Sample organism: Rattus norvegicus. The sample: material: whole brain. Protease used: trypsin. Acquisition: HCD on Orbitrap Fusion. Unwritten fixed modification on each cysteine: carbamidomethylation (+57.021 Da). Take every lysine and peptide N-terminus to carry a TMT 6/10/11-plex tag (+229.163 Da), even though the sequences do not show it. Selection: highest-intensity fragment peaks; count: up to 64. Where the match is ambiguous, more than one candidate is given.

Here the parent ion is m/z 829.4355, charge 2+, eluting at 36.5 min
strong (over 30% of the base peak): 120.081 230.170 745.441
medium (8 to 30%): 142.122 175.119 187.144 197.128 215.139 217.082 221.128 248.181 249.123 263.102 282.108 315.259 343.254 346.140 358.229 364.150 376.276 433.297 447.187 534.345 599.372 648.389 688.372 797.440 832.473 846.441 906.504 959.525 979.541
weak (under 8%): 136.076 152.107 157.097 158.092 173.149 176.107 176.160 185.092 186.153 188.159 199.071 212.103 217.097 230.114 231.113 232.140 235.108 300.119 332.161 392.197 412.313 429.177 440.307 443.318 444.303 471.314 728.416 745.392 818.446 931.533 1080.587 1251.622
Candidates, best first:
1. ITEDGTLLYTM[+15.9949]R - high
Mods: oxidation on M11; Formula: C69[13C]4H121N16[15N]O24S; Calculated mass: 1656.8596 Da; Precursor error: -1.9 ppm; Bonds covered: 7 of 11; Neutral mass: 1656.856 Da; Stretches of unproven order: E3-D4, L8-M11
Assigned peaks: 175.119: y1, 343.254: b1, 444.303: b2, 688.372: b4, 745.392: b5, 846.441: b6, 959.525: b7, 158.092: y1-17, 906.504: y8-64, 1251.622: y11-64, 315.259: a1, 818.446: a6, 931.533: a7, 797.440: precursor-64^2, 136.076: immonium Y, 230.170: whole tag